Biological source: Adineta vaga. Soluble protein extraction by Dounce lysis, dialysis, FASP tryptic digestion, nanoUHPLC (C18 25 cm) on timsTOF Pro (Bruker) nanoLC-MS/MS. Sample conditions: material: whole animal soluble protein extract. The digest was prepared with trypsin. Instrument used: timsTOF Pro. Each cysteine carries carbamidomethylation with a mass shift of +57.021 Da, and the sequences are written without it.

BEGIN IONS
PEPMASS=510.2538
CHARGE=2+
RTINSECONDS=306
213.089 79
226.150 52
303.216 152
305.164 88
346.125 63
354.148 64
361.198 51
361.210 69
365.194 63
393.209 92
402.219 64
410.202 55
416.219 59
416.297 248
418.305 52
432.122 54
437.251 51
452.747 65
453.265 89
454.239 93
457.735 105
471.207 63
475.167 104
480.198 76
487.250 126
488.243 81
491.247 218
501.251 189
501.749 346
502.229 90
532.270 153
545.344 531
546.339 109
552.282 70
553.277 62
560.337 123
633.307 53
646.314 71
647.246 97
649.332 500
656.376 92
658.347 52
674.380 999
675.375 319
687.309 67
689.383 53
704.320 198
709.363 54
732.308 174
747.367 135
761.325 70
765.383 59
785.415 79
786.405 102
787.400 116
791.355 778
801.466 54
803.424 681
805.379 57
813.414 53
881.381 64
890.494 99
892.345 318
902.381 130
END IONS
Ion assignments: y2 (303.216), b3 (346.125), y6-H2O^2+ (393.209), y6^2+ (402.219), y3 (416.297), y7^2+ (452.747), b4 (475.167), prec-H2O^2+ (501.251), prec-NH3^2+ (501.749), y4 (545.344), y5-H2O (656.376), y5 (674.380), y6-H2O (785.415), y6-NH3 (786.405), y6 (803.424)
Candidate sequences:
1) DTEEEIKR (prob. 99%)
Modifications: none | Chemical formula: C41H70N12O18 | Precursor mass error: -0.1 ppm | Neutral mass: 1018.493 Da | Order taken from the database: K7-R8